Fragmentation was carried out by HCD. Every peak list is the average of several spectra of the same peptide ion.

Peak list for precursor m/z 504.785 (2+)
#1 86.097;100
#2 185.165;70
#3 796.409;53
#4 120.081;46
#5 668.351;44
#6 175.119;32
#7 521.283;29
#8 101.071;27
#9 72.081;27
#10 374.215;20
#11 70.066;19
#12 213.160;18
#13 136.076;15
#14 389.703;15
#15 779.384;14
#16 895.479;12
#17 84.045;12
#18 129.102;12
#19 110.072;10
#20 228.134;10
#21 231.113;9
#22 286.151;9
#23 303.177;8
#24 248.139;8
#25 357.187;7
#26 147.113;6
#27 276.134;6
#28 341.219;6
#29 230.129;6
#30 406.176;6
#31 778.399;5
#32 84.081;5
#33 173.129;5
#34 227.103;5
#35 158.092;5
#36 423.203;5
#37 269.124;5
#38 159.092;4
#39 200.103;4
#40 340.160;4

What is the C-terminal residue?
It is arginine (R).

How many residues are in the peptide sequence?
Residues: 8.

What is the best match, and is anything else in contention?
* IVQFFAQR [near certain, 99%]

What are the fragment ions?
175.119 y(1) +R; 303.177 y(2) +Q; 374.215 y(3) +A; 521.283 y(4) +F; 668.351 y(5) +F; 796.409 y(6) +Q; 895.479 y(7) +V; 213.160 b(2) +IV; 341.219 b(3) +Q; 158.092 y(1)-17; 286.151 y(2)-17; 357.187 y(3)-17; 779.384 y(6)-17; 185.165 a(2); 200.103 AQ internal; 228.134 VQ internal; 248.139 QF-28 internal; 276.134 QF internal; 423.203 QFF internal; 72.081 Imm-V; 84.045 Imm-Q-17; 86.097 Imm-L/I; 101.071 Imm-Q; 120.081 Imm-F

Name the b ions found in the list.
b2 and b3.

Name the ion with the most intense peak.
Identity of m/z 86.097: Imm-L/I - the immonium ion of leucine or isoleucine.